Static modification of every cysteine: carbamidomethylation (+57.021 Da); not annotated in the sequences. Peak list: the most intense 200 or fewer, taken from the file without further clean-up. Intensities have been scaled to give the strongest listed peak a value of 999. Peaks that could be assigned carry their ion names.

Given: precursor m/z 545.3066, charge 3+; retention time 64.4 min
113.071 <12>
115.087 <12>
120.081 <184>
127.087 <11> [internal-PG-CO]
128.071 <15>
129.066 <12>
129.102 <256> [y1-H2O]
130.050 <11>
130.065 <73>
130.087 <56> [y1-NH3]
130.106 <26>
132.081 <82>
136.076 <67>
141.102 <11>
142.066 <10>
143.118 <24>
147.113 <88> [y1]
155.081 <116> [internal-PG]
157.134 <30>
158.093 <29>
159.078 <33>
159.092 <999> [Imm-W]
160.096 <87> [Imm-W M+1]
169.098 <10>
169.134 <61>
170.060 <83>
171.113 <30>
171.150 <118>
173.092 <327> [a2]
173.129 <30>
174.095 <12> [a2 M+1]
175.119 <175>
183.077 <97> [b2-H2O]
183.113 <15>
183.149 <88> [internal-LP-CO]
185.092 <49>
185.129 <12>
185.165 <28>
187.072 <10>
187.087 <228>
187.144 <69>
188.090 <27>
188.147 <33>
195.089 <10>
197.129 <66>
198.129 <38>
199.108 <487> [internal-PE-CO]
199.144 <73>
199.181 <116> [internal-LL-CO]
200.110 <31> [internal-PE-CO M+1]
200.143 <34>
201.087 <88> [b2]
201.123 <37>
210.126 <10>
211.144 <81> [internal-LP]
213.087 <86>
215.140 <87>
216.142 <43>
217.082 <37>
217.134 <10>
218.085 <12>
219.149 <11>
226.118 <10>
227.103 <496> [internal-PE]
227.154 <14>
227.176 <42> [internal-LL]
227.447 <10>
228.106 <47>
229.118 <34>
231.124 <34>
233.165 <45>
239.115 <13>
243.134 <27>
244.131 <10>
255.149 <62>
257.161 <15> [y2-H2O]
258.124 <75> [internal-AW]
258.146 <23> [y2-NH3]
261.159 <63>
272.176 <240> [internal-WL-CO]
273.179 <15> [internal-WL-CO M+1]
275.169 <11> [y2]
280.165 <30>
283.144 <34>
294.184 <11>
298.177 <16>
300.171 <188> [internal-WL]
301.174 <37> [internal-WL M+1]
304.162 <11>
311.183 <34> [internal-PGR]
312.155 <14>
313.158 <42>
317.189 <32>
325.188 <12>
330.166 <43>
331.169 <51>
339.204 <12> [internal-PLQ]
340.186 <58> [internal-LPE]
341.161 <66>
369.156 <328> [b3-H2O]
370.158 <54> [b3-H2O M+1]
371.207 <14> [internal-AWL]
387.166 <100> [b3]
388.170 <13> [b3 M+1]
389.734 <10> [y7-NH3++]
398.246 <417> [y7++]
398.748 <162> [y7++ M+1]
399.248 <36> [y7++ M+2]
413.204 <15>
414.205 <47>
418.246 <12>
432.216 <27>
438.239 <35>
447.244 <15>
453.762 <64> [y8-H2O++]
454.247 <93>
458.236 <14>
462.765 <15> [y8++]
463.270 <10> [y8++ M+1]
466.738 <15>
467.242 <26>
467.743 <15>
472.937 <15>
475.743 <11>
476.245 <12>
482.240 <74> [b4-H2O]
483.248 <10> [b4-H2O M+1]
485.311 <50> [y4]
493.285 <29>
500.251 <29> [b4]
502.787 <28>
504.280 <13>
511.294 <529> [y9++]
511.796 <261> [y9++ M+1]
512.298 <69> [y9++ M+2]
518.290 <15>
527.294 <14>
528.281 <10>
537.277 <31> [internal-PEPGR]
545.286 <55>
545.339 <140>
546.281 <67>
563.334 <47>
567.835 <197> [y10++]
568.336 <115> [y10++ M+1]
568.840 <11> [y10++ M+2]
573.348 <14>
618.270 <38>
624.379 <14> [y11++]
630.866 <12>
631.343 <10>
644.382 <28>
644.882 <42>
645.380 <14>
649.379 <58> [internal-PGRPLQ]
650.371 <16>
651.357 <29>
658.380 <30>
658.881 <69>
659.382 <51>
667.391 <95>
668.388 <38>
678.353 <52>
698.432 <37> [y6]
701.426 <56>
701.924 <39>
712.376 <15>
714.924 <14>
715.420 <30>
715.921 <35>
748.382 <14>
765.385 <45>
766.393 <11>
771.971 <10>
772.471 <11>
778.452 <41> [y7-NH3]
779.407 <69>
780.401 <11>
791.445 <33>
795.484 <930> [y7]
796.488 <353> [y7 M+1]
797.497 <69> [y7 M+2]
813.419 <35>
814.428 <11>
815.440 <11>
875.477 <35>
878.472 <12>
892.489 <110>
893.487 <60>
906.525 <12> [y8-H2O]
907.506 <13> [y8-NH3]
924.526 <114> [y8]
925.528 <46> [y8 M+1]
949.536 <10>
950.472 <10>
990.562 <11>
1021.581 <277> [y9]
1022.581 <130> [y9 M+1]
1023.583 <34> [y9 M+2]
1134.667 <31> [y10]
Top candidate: EAWLLPEPGRPLQK, 0.99
Modifications: none
Elemental formula: C76H120N20O20
Explained intensity: 65%
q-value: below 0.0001
Measured neutral mass: 1632.898 Da
Stretches of unproven order: E1-A2, G9-R10, P11-L12

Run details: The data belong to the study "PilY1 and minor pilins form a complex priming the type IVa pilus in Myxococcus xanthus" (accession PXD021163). Material from Myxococcus xanthus DK 1622 was analysed. Sample details: strain: DK1622 derivative. Enzymatic digestion was performed using trypsin. The instrument was Q Exactive.